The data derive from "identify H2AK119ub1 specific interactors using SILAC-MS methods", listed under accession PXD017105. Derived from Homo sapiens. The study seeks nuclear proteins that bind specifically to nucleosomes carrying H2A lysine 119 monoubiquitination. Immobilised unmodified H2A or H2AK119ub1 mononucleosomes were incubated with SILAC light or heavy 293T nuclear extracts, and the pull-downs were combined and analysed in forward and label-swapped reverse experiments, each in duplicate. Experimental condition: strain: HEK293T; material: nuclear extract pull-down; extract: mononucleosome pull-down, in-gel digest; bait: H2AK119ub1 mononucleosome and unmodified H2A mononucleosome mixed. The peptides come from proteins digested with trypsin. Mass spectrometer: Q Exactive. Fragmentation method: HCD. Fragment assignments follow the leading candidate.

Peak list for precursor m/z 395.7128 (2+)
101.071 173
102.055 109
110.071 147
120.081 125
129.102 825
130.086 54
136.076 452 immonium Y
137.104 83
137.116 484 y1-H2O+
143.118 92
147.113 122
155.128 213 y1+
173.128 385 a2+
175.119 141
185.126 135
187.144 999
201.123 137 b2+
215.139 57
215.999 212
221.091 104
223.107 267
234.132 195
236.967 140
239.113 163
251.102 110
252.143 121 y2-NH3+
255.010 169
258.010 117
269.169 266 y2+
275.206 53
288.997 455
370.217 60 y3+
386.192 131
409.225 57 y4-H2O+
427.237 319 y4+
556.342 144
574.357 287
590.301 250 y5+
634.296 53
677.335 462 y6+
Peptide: ISYGTNK(+8)
Reliability: high, 99%
Alternative assignments: nothing close
Modifications: a heavy SILAC label on K7
Calculated monoisotopic mass: 789.4112 Da
Species: Homo sapiens
Observed mass: 789.411 Da